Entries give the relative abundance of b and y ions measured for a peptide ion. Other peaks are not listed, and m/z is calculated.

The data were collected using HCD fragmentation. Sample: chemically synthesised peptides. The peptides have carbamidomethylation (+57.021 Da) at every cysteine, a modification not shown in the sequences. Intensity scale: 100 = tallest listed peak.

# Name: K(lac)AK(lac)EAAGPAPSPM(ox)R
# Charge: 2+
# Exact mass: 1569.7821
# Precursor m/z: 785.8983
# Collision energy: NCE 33
Ion m/z,relative abundance,assignment
175.119,25,y1
272.160,36,b2
419.207,14,y3
472.277,100,b3
601.319,23,b4
603.292,39,y5
672.356,11,b5
674.329,7,y6
743.393,10,b6
771.382,44,y7
828.403,70,y8
899.440,49,y9
970.477,56,y10
1099.520,54,y11
1299.636,30,y12
1370.673,8,y13

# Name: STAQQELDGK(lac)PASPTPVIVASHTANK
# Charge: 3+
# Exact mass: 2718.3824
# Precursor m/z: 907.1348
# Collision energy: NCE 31
Ion m/z,relative abundance,assignment
147.113,60,y1
189.087,36,b2
260.124,2,b3
261.156,7,y2
332.193,14,y3
388.183,47,b4
433.241,6,y4
516.241,29,b5
520.298,4,y10(2+)
568.825,100,y11(2+)
570.299,27,y5
619.349,22,y12(2+)
657.331,25,y6
711.391,34,y14(2+)
728.369,36,y7
758.368,36,b7
795.436,77,y16(2+)
827.437,38,y8
930.416,21,b9
940.521,45,y9
981.518,10,y19(2+)
996.518,4,b19(2+)
1032.036,4,b20(2+)
1038.060,12,y20(2+)
1039.589,6,y10
1075.552,11,b21(2+)
1102.582,2,y21(2+)
1130.532,3,b10
1136.642,55,y11
1237.690,2,y12
1334.743,55,y13
1589.865,11,y16

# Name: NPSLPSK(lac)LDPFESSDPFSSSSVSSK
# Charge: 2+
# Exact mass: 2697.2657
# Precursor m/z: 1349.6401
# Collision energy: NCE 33
Ion m/z,relative abundance,assignment
147.113,10,y1
212.103,90,b2
299.135,24,b3
321.177,25,y3
681.341,20,y7
768.373,22,y8
1012.495,100,y10
1127.521,14,y11
1214.554,22,y12
1674.749,25,y16

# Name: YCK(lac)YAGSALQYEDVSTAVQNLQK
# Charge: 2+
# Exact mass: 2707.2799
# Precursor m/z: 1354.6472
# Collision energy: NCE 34
Ion m/z,relative abundance,assignment
275.171,34,y2
388.255,39,y3
502.298,71,y4
630.357,81,y5
729.425,32,y6
800.462,41,y7
901.510,30,y8
988.542,100,y9
1087.611,52,y10
1331.680,51,y12
1494.743,46,y13
1735.886,18,y15

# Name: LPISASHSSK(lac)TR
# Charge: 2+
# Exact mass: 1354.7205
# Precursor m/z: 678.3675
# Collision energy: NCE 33
Ion m/z,relative abundance,assignment
175.119,5,y1
211.144,37,b2
276.167,2,y2
324.228,5,b3
394.206,5,y6(2+)
411.260,6,b4
437.723,4,y7(2+)
473.241,4,y8(2+)
476.283,2,y3
482.297,3,b5
516.757,36,y9(2+)
563.315,9,y4
569.329,2,b6
573.299,14,y10(2+)
621.826,100,y11(2+)
650.347,26,y5
706.388,2,b7
787.406,29,y6
793.420,2,b8
874.438,41,y7
945.475,27,y8
1032.507,83,y9
1080.568,1,b10
1145.591,41,y10
1181.616,1,b11
1242.644,9,y11

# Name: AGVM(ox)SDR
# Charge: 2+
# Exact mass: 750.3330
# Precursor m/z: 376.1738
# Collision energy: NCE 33
Ion m/z,relative abundance,assignment
129.066,7,b2
175.119,44,y1
290.146,19,y2
377.178,100,y3

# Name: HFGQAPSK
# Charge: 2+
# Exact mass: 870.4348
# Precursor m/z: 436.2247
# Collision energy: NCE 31
Ion m/z,relative abundance,assignment
147.113,85,y1
234.145,40,y2
271.130,2,b5(2+)
285.135,90,b2
331.198,87,y3
367.695,6,y7(2+)
402.235,43,y4
470.215,30,b4
530.293,8,y5
541.252,58,b5
587.315,100,y6
638.305,10,b6
725.337,18,b7
734.383,42,y7

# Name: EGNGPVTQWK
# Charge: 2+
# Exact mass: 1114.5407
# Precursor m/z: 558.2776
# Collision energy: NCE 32
Ion m/z,relative abundance,assignment
147.113,91,y1
187.071,19,b2
301.114,8,b3
331.187,2,y5(2+)
333.192,68,y2
358.136,14,b4
379.713,44,y6(2+)
408.224,18,y7(2+)
461.251,22,y3
465.246,10,y8(2+)
562.298,100,y4
655.305,2,b7
661.367,23,y5
758.420,49,y6
815.441,25,y7
929.484,4,y8
986.505,3,y9

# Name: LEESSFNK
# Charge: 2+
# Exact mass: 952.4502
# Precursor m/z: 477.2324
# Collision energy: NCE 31
Ion m/z,relative abundance,assignment
147.113,56,y1
243.134,79,b2
261.156,32,y2
291.648,1,y5(2+)
372.177,7,b3
408.224,17,y3
420.690,1,y7(2+)
495.256,15,y4
546.241,3,b5
582.288,41,y5
693.309,24,b6
711.331,100,y6
840.373,51,y7